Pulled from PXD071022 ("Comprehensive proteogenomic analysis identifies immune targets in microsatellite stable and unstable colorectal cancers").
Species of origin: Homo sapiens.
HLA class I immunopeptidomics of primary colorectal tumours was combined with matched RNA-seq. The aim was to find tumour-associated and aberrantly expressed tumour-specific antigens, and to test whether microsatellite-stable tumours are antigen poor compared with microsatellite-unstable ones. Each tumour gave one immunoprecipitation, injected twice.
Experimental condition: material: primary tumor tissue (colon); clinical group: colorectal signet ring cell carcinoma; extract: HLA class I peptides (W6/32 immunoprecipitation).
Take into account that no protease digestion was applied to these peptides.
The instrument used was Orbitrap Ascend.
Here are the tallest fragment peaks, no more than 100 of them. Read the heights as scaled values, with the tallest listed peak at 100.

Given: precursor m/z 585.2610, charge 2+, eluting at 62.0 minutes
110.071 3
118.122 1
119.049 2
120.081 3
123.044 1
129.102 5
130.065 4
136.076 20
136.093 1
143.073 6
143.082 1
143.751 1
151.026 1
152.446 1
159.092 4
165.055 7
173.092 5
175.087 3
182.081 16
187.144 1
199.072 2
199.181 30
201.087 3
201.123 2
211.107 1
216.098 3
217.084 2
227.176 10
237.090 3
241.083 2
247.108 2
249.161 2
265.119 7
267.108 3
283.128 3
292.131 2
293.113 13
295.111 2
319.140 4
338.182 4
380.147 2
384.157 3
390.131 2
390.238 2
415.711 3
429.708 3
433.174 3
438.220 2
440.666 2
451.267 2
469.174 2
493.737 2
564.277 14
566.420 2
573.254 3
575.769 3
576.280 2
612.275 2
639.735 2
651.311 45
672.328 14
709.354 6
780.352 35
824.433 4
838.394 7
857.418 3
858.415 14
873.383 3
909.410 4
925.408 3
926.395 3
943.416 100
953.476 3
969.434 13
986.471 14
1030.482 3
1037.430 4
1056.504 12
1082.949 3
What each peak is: 182.081 is y1, 338.182 is y2, 451.267 is y3, 709.354 is y5, 838.394 is y6, 969.434 is y7, 201.087 is b2, 173.092 is a2, 136.076 is immonium Y
Likeliest peptide: AEMEEELRY (90%)
PTMs: none
Precursor error: +0.3 ppm
Share of listed intensity explained: 14%
Bonds covered: 6 of 8
From protein: Vesicle transport through interaction with t-SNAREs homolog 1B (VTI1B, Q9UEU0)
Residues: 60-68
Species: Homo sapiens
Measured neutral mass: 1168.507 Da
Order not shown by the fragments: A1-E2
Likely also present: LLYESPERY (2+, m/z 585.30): 227.176 is b2, 390.238 is b3, 564.277 is y4, 651.311 is y5, 780.352 is y6, 943.416 is y7, 1056.504 is y8